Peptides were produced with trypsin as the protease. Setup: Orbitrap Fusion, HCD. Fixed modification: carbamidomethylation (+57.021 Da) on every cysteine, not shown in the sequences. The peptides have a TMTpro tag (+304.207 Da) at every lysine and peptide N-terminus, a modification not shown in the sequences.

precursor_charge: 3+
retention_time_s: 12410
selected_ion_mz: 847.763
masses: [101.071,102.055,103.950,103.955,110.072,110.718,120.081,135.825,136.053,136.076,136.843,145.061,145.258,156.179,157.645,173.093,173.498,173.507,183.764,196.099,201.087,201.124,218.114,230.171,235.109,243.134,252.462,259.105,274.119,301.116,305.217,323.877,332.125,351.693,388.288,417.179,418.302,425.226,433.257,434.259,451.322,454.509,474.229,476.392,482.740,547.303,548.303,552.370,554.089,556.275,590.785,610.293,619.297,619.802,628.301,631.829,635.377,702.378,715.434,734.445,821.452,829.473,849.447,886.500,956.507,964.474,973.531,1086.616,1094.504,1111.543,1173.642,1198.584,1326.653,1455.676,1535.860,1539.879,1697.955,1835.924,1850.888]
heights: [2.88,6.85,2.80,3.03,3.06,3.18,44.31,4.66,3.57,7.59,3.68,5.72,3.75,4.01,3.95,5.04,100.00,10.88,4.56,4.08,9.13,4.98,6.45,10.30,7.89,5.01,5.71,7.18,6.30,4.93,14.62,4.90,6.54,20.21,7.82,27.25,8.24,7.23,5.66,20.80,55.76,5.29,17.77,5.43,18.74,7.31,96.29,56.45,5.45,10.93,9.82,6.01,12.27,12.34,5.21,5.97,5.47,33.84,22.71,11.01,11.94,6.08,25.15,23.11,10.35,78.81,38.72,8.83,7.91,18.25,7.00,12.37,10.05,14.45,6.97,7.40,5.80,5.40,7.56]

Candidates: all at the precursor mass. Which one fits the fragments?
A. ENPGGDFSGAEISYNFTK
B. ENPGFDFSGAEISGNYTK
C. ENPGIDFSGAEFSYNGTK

Final answer: B, ENPGFDFSGAEISGNYTK.

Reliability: very high, 99%
What each peak is: b2 = 548.303, b6 = 964.474, y2 = 552.370, y1 = 451.322, F immonium = 120.081, y6 = 973.531, b4 = 702.378, int. PGFD = 417.179, b5 = 849.447, y5 = 886.500, y3 = 715.434, b1 = 434.259, b7 = 1111.543, intact tag = 305.217, b11 = 1455.676, b8 = 1198.584, a5 = 821.452, y6-NH3 = 956.507, int. AE = 201.087, y7 = 1086.616, int. FS = 235.109, Y immonium = 136.076, int. SGN = 259.105, E immonium = 102.055, y4 = 829.473, int. SG = 145.061, int. AE-CO = 173.093, int. EI = 243.134, int. IS = 201.124